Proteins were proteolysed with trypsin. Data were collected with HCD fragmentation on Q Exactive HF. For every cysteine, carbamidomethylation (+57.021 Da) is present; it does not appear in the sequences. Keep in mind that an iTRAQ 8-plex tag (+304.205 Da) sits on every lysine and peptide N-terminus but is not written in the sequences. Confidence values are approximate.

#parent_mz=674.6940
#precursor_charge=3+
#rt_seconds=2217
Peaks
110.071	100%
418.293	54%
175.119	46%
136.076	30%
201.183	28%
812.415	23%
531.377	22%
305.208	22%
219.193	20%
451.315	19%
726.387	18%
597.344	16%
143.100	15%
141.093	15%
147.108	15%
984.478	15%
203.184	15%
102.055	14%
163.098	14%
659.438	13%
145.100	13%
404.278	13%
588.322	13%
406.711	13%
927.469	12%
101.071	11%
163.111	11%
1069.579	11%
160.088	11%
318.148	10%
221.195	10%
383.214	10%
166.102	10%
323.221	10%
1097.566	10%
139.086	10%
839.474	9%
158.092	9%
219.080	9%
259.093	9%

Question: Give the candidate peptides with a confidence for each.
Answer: ILQTEM[Oxidation]M[Oxidation]IETLAHR (high)

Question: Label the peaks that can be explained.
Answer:
immonium H: 110.071
b1: 418.293
y1: 175.119
b2: 531.377
y6: 726.387
y5: 597.344
immonium E: 102.055
b3: 659.438
immonium Q: 101.071
y3: 383.214
y7: 839.474
y1-17: 158.092